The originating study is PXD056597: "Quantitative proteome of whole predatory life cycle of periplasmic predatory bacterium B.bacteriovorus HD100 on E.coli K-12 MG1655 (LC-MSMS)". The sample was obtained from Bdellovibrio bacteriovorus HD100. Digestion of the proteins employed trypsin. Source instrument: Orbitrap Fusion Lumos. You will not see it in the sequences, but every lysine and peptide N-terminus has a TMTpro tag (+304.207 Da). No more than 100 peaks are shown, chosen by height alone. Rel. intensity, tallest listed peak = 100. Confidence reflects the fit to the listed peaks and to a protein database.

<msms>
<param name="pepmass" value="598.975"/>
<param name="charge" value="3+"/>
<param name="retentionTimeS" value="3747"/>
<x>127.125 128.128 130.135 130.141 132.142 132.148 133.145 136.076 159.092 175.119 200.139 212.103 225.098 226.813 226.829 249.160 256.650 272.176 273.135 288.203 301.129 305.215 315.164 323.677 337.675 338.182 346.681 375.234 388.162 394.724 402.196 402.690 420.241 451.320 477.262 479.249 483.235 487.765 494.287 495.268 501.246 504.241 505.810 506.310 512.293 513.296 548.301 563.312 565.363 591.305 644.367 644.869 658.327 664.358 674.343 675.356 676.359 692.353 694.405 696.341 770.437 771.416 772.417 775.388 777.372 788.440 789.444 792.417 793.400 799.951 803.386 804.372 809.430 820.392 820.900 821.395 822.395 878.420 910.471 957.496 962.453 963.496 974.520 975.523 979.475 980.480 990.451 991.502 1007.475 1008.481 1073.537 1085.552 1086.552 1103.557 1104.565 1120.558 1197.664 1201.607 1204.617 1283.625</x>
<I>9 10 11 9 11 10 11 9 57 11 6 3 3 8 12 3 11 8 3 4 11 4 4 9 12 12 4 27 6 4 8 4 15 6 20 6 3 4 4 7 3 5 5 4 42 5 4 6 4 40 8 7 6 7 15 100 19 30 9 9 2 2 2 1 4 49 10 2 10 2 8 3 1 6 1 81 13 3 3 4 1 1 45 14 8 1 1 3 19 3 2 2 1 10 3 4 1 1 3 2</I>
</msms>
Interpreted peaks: 127.125 reporter ion | 128.128 reporter ion | 130.135 reporter ion | 130.141 reporter ion | 132.142 reporter ion | 132.148 reporter ion | 133.145 reporter ion | 136.076 imm Y | 159.092 imm W | 175.119 y1 | 225.098 internal HS | 256.650 y4++ | 273.135 internal YH-CO | 288.203 y2 | 301.129 internal YH | 305.215 whole tag | 338.182 y5++ | 375.234 y3 | 388.162 internal YHS | 394.724 y6++ | 420.241 b1 | 477.262 b2 | 479.249 y7-NH3++ | 487.765 y7++ | 494.287 y4-H2O | 495.268 y4-NH3 | 501.246 internal IYHS | 512.293 y4 | 513.296 y4 isotope | 563.312 a3 | 591.305 b3 | 658.327 y5-NH3 | 664.358 a4 | 674.343 b4-H2O | 675.356 y5 | 676.359 y5 isotope | 692.353 b4 | 770.437 y6-H2O | 771.416 y6-NH3 | 772.417 y6-NH3 isotope | 788.440 y6 | 789.444 y6 isotope | 793.400 a5 | 803.386 b5-H2O | 804.372 b5-NH3 | 821.395 b5 | 822.395 b5 isotope | 957.496 y7-NH3 | 974.520 y7 | 975.523 y7 isotope | 979.475 a6 | 980.480 a6 isotope | 990.451 b6-NH3 | 1007.475 b6 | 1008.481 b6 isotope | 1085.552 y8-H2O | 1086.552 y8-H2O isotope | 1103.557 y8 | 1104.565 y8 isotope | 1120.558 b7 | 1204.617 y9 | 1283.625 b8
ID: DGNTEWIYHSLR
Reliability: 99%
Could also be: none in contention
PTMs: only the fixed ones
Molecular formula: C74[13C]7H120N20[15N]2O24
Cleavages seen: 11 of 11
Species: Bdellovibrio bacteriovorus
Neutral mass: 1793.903 Da
Order not shown by the fragments: none